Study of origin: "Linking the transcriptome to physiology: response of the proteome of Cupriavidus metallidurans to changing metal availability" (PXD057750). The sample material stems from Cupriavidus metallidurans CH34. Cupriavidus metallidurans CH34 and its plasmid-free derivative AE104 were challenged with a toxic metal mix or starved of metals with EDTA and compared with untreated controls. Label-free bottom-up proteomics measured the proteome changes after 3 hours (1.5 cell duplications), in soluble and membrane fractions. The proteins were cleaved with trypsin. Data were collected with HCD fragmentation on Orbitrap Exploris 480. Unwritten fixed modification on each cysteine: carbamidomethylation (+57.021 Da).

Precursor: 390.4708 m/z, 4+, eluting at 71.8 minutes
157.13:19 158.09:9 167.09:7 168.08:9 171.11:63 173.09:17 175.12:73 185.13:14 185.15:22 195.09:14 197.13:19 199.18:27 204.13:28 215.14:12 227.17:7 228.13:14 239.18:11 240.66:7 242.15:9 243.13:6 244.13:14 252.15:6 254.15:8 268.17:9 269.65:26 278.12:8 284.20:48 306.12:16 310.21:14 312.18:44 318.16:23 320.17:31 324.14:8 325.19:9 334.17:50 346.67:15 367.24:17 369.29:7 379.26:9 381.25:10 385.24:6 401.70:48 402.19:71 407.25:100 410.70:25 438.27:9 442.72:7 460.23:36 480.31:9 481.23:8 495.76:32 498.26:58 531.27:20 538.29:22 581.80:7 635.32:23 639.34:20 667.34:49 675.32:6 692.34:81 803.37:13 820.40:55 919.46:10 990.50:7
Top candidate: VALITAAVQGHWHR - 99%
PTMs: none | Precursor error: +0.8 ppm | Matched intensity: 62% | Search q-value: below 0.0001 | Protein match: Transcriptional regulator, TetR family (ttk, Q1LS48) | Measured neutral mass: 1557.854 Da
Annotated peaks: 157.13 [int(AL-28)]; 158.09 [y1-17]; 167.09 [int(GH-28)]; 171.11 [b2]; 173.09 [int(TA)]; 175.12 [y1]; 185.13 [int(AL)]; 195.09 [int(GH)]; 197.13 [int(IT-18)]; 199.18 [int(LI-28)]; 215.14 [int(IT)]; 227.17 [int(LI)]; 228.13 [int(VQ)]; 242.15 [int(AAV)]; 244.13 [int(TAA)]; 284.20 [b3]; 312.18 [y2]; 318.16 [y4(2+)]; 324.14 [int(HW)]; 346.67 [y5(2+)]; 402.19 [y6-17(2+)]; 410.70 [y6(2+)]; 460.23 [y7(2+)]; 480.31 [b5-18]; 481.23 [y3-17]; 495.76 [y8(2+)]; 498.26 [y3]; 531.27 [y9(2+)]; 581.80 [y10(2+)]; 635.32 [y4]; 692.34 [y5]; 803.37 [y6-17]; 820.40 [y6]; 919.46 [y7]; 990.50 [y8]